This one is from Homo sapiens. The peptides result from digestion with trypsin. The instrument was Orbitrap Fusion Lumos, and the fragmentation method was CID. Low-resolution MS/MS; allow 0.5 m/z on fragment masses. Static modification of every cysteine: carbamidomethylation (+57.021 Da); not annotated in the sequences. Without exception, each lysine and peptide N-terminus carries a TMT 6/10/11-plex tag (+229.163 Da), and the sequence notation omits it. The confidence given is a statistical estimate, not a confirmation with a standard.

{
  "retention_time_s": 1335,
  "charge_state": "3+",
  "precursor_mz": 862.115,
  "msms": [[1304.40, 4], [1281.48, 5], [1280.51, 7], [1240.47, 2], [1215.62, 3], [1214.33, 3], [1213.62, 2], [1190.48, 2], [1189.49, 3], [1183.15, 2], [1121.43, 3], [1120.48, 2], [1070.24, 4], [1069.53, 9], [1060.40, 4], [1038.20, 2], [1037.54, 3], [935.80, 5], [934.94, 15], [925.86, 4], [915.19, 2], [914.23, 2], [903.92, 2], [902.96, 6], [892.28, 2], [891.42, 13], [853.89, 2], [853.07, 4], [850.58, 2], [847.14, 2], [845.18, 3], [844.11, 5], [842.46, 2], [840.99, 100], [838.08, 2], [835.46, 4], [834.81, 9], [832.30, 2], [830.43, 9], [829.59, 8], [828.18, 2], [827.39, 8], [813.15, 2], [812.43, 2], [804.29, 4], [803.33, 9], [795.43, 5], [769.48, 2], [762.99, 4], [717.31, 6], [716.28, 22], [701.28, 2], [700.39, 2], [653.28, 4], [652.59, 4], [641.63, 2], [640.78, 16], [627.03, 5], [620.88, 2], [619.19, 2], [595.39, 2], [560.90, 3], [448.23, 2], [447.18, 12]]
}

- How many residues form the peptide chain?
  Its length is 16 residues.

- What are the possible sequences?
  LKCPYCPM(ox)EQSPGDAK, probability 99%

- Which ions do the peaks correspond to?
  447.18  y2
448.23  y2 isotope
560.90  b5²⁺
640.78  b6²⁺
700.39  b2
716.28  y5
717.31  y5 isotope
762.99  b8²⁺
803.33  y6
804.29  y6 isotope
827.39  b9²⁺
842.46  b3-H2O
891.42  b10²⁺
925.86  b11-H2O²⁺
934.94  b11²⁺
1060.40  y8
1069.53  b14²⁺
1121.43  y15²⁺
1189.49  y9-H2O
1190.48  y9-H2O isotope
1280.51  b6
1281.48  b6 isotope